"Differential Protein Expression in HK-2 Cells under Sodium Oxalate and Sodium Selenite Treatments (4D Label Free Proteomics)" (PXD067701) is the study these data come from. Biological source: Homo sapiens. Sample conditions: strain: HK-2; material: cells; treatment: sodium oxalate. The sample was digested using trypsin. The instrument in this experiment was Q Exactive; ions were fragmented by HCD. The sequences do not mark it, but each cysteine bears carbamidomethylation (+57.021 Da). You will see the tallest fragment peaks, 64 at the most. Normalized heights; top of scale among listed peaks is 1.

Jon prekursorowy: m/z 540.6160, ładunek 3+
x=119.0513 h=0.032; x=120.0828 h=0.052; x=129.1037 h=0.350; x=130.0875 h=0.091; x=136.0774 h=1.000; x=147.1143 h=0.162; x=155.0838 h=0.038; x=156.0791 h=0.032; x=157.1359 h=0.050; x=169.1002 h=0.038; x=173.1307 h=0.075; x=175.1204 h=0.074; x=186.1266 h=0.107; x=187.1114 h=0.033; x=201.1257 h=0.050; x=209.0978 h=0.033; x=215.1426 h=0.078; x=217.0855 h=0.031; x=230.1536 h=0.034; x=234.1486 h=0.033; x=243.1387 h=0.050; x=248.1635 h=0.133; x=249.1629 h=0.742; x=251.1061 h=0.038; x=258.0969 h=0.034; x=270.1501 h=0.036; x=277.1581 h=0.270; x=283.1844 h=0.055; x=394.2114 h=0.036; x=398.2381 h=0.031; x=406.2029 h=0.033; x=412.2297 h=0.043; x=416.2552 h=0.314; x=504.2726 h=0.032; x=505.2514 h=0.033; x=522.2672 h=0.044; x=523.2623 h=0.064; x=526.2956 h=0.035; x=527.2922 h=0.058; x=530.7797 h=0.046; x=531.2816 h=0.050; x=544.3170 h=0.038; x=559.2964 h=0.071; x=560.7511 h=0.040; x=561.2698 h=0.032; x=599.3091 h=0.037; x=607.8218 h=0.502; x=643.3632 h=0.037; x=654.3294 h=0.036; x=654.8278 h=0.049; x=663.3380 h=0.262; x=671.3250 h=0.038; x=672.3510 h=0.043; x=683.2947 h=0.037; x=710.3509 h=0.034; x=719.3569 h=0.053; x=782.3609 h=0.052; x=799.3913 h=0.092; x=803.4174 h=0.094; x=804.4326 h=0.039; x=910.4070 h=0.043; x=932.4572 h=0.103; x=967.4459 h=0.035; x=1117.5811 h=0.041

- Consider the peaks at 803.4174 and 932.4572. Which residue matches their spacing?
  The gap comes to 129.0398. The residue that fits is glutamate (E), residue mass 129.0426.

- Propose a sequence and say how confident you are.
  YLEPGKECVQPATK
Estimated confidence: high

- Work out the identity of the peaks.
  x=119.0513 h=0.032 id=?; x=120.0828 h=0.052 id=?; x=129.1037 h=0.350 id=y1-18; x=130.0875 h=0.091 id=y1-17; x=136.0774 h=1.000 id=immonium Y; x=147.1143 h=0.162 id=y1; x=155.0838 h=0.038 id=int. PG; x=156.0791 h=0.032 id=?; x=157.1359 h=0.050 id=?; x=169.1002 h=0.038 id=int. PA; x=173.1307 h=0.075 id=?; x=175.1204 h=0.074 id=?; x=186.1266 h=0.107 id=int. GK; x=187.1114 h=0.033 id=?; x=201.1257 h=0.050 id=?; x=209.0978 h=0.033 id=?; x=215.1426 h=0.078 id=int. LE-28; x=217.0855 h=0.031 id=?; x=230.1536 h=0.034 id=y2-18; x=234.1486 h=0.033 id=?; x=243.1387 h=0.050 id=int. LE; x=248.1635 h=0.133 id=y2; x=249.1629 h=0.742 id=a2; x=251.1061 h=0.038 id=?; x=258.0969 h=0.034 id=?; x=270.1501 h=0.036 id=int. PAT; x=277.1581 h=0.270 id=b2; x=283.1844 h=0.055 id=?; x=394.2114 h=0.036 id=?; x=398.2381 h=0.031 id=?; x=406.2029 h=0.033 id=b3; x=412.2297 h=0.043 id=?; x=416.2552 h=0.314 id=y4; x=504.2726 h=0.032 id=?; x=505.2514 h=0.033 id=?; x=522.2672 h=0.044 id=y9-17(2+); x=523.2623 h=0.064 id=?; x=526.2956 h=0.035 id=?; x=527.2922 h=0.058 id=y5-17; x=530.7797 h=0.046 id=y9(2+); x=531.2816 h=0.050 id=y9(2+) 13C; x=544.3170 h=0.038 id=y5; x=559.2964 h=0.071 id=y10(2+); x=560.7511 h=0.040 id=?; x=561.2698 h=0.032 id=?; x=599.3091 h=0.037 id=y11-17(2+); x=607.8218 h=0.502 id=y11(2+); x=643.3632 h=0.037 id=?; x=654.3294 h=0.036 id=?; x=654.8278 h=0.049 id=?; x=663.3380 h=0.262 id=y12-18(2+); x=671.3250 h=0.038 id=int. PGKECV; x=672.3510 h=0.043 id=?; x=683.2947 h=0.037 id=?; x=710.3509 h=0.034 id=?; x=719.3569 h=0.053 id=?; x=782.3609 h=0.052 id=?; x=799.3913 h=0.092 id=?; x=803.4174 h=0.094 id=y7; x=804.4326 h=0.039 id=?; x=910.4070 h=0.043 id=?; x=932.4572 h=0.103 id=y8; x=967.4459 h=0.035 id=?; x=1117.5811 h=0.041 id=y10